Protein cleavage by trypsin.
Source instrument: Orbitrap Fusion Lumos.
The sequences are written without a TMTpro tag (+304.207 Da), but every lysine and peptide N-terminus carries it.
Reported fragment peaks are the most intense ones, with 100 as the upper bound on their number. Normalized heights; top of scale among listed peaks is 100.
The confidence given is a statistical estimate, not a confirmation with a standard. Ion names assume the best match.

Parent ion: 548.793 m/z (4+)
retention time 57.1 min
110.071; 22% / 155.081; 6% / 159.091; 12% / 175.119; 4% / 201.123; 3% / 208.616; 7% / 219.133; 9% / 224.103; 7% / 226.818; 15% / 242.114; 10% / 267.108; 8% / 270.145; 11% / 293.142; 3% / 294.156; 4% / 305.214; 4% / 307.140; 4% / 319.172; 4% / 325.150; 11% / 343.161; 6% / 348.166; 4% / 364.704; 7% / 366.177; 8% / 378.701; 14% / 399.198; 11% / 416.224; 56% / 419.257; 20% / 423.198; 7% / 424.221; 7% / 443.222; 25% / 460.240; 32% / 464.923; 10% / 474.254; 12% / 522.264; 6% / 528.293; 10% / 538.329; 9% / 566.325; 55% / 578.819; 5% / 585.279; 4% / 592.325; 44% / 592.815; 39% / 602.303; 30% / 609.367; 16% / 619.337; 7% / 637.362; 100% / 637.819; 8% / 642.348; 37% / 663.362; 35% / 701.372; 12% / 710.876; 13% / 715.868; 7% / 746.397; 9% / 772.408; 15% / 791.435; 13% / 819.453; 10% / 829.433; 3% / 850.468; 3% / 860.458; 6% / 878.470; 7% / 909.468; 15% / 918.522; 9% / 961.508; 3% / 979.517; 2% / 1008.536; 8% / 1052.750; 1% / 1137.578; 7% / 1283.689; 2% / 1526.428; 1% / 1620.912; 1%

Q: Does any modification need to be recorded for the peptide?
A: No, nothing to report.

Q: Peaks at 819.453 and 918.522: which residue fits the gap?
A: The distance between the peaks is 99.069, which fits the residue mass of valine (V), 99.068.

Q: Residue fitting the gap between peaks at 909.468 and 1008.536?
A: Gap of 99.068 observed, consistent with residue mass 99.068 for valine (V).

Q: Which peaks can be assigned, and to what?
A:
| m/z | ion |
|---|---|
| 110.071 | imm H |
| 155.081 | int(PG) |
| 159.091 | imm W |
| 175.119 | y1 |
| 208.616 | y4(2+) |
| 224.103 | int(PGS-H2O) |
| 242.114 | int(PGS) |
| 267.108 | int(HE) |
| 293.142 | y5-NH3(2+) |
| 294.156 | int(GVH) |
| 305.214 | tag ion |
| 319.172 | y3 |
| 343.161 | int(DAVG) |
| 348.166 | int(VHE-H2O) |
| 366.177 | int(VHE) |
| 399.198 | y4-NH3 |
| 416.224 | y4 |
| 423.198 | int(GVHE) |
| 474.254 | b11(3+) |
| 528.293 | b8(2+) |
| 585.279 | y5-NH3 |
| 592.325 | b3 |
| 592.815 | b9(2+) |
| 602.303 | y5 |
| 637.819 | y11(2+) |
| 642.348 | b10(2+) |
| 663.362 | b4 |
| 701.372 | y6 |
| 710.876 | b11(2+) |
| 715.868 | y13(2+) |
| 746.397 | b12(2+) |
| 772.408 | y7 |
| 819.453 | b6 |
| 909.468 | y8 |
| 918.522 | b7 |
| 1008.536 | y9 |
| 1137.578 | y10 |
| 1283.689 | b10 |

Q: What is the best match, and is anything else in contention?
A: TADAVGVHEVHAVWPGSR
Conf.: 99%

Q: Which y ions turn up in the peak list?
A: y1, y3, y4, y5, y6, y7, y8, y9, y10, y11 and y13.